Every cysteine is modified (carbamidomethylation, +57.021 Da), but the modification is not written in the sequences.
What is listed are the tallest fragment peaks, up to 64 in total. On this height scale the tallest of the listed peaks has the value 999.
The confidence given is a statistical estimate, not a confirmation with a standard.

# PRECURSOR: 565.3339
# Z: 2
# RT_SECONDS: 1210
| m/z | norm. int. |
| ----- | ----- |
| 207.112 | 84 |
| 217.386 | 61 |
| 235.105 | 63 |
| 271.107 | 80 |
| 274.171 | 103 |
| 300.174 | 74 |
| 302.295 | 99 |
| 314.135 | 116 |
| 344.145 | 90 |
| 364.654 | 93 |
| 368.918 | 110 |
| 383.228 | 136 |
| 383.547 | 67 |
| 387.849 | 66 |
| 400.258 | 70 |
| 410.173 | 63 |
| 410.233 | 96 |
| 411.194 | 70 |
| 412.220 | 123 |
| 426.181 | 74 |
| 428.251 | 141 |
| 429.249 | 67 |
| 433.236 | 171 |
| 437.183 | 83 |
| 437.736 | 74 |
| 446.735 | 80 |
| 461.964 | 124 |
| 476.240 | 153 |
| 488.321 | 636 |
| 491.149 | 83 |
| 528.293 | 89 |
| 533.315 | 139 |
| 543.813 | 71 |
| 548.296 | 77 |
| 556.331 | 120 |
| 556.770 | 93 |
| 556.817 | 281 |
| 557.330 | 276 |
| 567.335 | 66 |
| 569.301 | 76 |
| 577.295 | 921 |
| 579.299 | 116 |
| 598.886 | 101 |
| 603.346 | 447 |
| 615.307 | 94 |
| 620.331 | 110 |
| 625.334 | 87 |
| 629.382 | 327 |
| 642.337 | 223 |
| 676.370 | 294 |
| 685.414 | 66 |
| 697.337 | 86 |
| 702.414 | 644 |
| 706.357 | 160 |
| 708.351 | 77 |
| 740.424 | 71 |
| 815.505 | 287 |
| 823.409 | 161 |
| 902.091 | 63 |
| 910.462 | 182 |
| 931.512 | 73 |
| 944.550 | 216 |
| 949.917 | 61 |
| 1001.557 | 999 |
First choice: KGEIVDTVLR, probability 0.99
Formula: C49H88N14O16; Monoisotopic mass: 1128.6503 Da; Error: +2.6 ppm; Share of listed intensity explained: 40%; Bond coverage: 6 of 9; Neutral mass: 1128.653 Da; Order not fixed by the main ion series: T7-R10
What each peak is:
1001.557	y9
702.414	y6
488.321	y4
603.346	y5
815.505	y7
556.817	parent-NH3++
642.337	b6
944.550	y8
428.251	b4
556.331	parent-H2O++
410.233	b4-H2O
400.258	a4

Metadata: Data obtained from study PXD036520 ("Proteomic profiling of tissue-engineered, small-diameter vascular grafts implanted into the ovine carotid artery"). The sample is from Ovis aries. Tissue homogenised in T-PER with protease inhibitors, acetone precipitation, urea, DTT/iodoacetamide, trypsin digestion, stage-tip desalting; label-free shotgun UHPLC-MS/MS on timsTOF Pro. The enzyme used for digestion was trypsin. Measured on timsTOF Pro.